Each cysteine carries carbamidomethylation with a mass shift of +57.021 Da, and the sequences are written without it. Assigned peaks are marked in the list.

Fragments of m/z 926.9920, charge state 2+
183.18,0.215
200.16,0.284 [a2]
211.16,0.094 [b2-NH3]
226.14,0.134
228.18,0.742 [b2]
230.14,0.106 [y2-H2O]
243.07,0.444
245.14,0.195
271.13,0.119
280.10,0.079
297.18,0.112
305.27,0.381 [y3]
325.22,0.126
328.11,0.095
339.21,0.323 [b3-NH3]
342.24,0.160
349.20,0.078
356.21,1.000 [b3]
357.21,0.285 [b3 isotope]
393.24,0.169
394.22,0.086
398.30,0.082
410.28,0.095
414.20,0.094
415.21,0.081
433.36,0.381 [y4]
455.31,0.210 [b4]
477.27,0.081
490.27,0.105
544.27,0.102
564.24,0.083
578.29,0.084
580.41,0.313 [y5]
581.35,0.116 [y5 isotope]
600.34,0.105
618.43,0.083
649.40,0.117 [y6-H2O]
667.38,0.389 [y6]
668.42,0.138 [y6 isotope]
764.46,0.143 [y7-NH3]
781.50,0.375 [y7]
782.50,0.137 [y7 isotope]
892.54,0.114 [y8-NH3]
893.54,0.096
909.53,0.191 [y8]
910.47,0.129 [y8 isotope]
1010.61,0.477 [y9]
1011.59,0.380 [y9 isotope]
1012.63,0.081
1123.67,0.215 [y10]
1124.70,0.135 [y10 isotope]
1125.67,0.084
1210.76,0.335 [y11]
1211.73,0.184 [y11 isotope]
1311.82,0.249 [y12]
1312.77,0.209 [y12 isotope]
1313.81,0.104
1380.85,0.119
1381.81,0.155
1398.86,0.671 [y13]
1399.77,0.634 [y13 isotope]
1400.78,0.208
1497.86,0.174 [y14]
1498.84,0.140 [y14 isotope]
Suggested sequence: LNQVSTSLTQNSFKGTK
Reliability: 0.99
Chemical formula: C79H133N23O28
Matched intensity: 72%
Backbone bonds with an ion: 13 of 16
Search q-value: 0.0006

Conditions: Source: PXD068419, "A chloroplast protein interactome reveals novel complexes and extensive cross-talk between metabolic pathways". Source species: Chlamydomonas reinhardtii. Sample conditions: material: cells; genotype: expressing Venus-3xFLAG-tagged chloroplast protein; treatment: anti-FLAG affinity purification; medium: TP medium, air bubbling, 150 umol photons m-2 s-1 light; extract: FLAG pull-down eluate, in-gel tryptic digest. The protease here was trypsin. Measured on Orbitrap Fusion Lumos. Expect fragment mass errors of up to 0.5 m/z.